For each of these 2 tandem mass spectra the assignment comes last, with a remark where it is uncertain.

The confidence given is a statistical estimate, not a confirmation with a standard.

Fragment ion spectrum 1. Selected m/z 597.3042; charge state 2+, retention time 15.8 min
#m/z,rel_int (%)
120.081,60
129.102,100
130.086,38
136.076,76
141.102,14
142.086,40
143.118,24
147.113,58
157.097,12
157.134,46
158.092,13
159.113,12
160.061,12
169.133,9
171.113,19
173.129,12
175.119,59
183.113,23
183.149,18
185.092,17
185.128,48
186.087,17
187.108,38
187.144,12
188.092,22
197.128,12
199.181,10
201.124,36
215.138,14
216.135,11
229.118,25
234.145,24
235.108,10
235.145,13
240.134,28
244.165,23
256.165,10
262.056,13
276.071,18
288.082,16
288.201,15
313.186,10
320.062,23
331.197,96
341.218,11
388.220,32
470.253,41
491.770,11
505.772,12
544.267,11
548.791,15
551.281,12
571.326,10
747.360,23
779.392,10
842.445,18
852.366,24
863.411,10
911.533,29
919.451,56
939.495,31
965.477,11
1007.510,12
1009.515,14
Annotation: 147.113 (y1 +K); 234.145 (y2 +S); 331.197 (y3 +P); 779.392 (y7); 1007.510 (y9 +DI); 863.411 (b7); 129.102 (y1-H2O); 130.086 (y1-NH3); 216.135 (y2-H2O); 313.186 (y3-H2O); 159.113 (a1); 120.081 (imm F)
Rank 1: K[Carboxymethyl]DIDSFVPSK - fair, 75%

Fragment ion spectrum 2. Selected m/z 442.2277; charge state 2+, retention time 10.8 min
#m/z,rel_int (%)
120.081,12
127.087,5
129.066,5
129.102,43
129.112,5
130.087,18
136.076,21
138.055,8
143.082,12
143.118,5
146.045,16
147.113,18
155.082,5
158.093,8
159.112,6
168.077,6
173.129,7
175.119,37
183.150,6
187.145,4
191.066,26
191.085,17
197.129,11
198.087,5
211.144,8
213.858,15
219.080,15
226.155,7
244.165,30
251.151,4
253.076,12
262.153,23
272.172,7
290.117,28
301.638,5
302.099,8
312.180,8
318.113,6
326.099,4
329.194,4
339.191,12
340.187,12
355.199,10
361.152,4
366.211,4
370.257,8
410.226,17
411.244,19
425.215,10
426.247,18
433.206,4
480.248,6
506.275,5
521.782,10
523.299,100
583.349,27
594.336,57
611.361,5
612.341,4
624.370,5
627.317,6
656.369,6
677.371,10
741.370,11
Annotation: 175.119 (y1 +R); 272.172 (y2 +P); 329.194 (y3 +G); 426.247 (y4 +P); 523.299 (y5 +P); 262.153 (y5++); 594.336 (y6 +A); 741.370 (y7 +M[Oxidation]); 143.082 (b2 +AA); 290.117 (b3 +M[Oxidation]); 361.152 (b4 +A); 158.093 (y1-NH3); 506.275 (y5-NH3); 677.371 (y7-CH4SO); 410.226 (prec-CH4SO++); 129.112 (imm R)
Rank 1: AAM[Oxidation]APPGPR - firm, 99%
Precursor error: +3.0 ppm
Bond coverage: 7 of 8
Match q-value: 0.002
Taxon: Mus musculus
Peptide ends: one end was not made by the enzyme

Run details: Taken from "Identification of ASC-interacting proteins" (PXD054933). The sample originates from Mus musculus. Immunoprecipitation-mass spectrometry with an anti-ASC antibody was used to find proteins that interact with ASC during NLRP3 inflammasome stimulation. Wild-type and Asc knockout mouse bone marrow-derived macrophages were stimulated with LPS and ATP. The knockout IP serves as the background control. Protease: trypsin. Recorded with HCD fragmentation (instrument: Q Exactive HF).